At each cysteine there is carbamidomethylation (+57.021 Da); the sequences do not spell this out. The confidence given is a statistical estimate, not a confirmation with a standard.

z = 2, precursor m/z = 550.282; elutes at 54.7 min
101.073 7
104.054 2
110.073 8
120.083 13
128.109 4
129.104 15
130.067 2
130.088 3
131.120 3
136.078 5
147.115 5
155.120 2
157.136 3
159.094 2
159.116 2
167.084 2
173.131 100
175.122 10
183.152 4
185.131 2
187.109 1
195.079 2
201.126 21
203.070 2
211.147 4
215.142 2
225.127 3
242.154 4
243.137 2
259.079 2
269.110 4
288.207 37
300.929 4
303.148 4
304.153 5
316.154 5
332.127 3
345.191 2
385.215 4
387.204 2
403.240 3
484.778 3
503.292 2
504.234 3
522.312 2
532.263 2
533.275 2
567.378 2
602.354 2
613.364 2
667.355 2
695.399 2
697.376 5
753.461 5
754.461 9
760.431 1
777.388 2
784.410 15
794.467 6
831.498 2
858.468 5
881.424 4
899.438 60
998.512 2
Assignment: TVDSFFDIR [near certain]
Intensity explained: 61% | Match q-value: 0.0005 | Measured neutral mass: 1098.549 Da | Order not fixed by the main ion series: F5-D7
Assigned peaks: 120.083 -> Imm-F, 173.131 -> a2, 175.122 -> y1, 201.126 -> b2, 203.070 -> int DS, 288.207 -> y2, 316.154 -> b3, 533.275 -> y4-17, 697.376 -> y5, 784.410 -> y6, 881.424 -> y7-18, 899.438 -> y7, 998.512 -> y8

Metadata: Experimental condition: material: bacterial cells; medium: meat simulation medium; time: exponential growth phase. Digestion of the proteins employed trypsin. Setup: Q Exactive HF-X, HCD.